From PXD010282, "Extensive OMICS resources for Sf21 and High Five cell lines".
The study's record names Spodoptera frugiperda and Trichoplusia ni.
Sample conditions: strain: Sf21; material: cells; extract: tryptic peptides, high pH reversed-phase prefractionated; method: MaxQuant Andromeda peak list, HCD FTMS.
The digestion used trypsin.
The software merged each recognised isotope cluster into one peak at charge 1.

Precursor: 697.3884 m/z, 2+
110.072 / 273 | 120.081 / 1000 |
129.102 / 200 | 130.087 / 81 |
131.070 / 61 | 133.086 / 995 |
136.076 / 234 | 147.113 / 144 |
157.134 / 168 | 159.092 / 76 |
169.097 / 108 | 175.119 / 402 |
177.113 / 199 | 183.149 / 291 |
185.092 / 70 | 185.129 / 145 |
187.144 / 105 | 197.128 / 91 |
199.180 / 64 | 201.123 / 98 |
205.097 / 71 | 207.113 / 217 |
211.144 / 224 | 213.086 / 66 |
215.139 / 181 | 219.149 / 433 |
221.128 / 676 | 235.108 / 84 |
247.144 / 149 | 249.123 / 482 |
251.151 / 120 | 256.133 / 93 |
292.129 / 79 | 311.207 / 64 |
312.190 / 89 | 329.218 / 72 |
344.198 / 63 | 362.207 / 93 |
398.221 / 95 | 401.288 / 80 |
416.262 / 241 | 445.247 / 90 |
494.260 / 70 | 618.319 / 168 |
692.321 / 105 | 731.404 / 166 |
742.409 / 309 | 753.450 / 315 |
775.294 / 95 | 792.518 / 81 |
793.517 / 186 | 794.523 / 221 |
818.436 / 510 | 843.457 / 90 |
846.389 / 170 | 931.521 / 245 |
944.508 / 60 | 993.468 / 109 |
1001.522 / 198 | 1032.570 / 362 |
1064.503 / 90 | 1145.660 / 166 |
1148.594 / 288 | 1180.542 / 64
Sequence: TFLTLSLSDVAAR
ID confidence: 0.99
Elemental formula: C62H104N16O20; Precursor error: +0.7 ppm; Matched intensity: 37%; Bonds covered: 8 of 12; Precursor neutral mass: 1392.762 Da; Residues whose order the peaks leave open: T1-F2, S8-D9, V10-A12
Assigned peaks: imm(F) = 120.081; a2 = 221.128; y8 = 818.436; b2 = 249.123; y1 = 175.119; y10 = 1032.570; y9 = 931.521; y4 = 416.262; y6 = 618.319; y7 = 731.404; y11 = 1145.660; b3 = 362.207; b4-H2O = 445.247; b3-H2O = 344.198